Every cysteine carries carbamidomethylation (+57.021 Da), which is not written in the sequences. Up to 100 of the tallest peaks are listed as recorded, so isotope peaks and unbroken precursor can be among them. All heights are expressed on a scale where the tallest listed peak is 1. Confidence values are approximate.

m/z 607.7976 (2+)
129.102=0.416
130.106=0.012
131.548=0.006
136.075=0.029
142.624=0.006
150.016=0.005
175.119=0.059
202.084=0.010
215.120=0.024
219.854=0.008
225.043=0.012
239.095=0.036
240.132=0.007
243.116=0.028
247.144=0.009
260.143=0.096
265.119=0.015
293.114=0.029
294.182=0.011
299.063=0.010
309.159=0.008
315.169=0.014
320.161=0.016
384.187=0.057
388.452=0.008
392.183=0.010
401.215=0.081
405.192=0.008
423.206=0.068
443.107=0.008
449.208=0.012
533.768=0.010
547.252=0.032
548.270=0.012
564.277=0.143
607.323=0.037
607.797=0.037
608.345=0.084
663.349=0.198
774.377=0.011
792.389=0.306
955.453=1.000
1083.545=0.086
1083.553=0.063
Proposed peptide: MKYEVYPER, probability 99%
Modifications: none
Share of listed intensity explained: 73%
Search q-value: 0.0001
Source protein: Carboxylic ester hydrolase (LOC113497045, A0A7E5VVH3)
Taxon: Trichoplusia ni
Precursor neutral mass: 1213.581 Da
Peak annotations: imm(Y) at 136.075, y1 at 175.119, b2-NH3 at 243.116, b2 at 260.143, internal-YE-CO at 265.119, internal-YE at 293.114, y3-NH3 at 384.187, internal-YEV at 392.183, y3 at 401.215, b3-H2O at 405.192, b3 at 423.206, y8-NH3++ at 533.768, y4-NH3 at 547.252, y4 at 564.277, p++ at 607.797, y5 at 663.349, y6-H2O at 774.377, y6 at 792.389, y7 at 955.453, y8 at 1083.545

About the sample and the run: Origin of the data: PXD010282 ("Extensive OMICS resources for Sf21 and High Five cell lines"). Species in the dataset: Spodoptera frugiperda and Trichoplusia ni. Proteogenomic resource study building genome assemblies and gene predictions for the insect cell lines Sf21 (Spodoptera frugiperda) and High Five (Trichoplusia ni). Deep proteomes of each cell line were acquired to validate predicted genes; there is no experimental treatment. Sample details: strain: High Five; material: cells; extract: tryptic peptides, high pH reversed-phase prefractionated; method: MaxQuant Andromeda peak list, HCD FTMS. Cleaved with trypsin. Where isotope peaks gave a fragment's charge, it was converted to its singly charged m/z.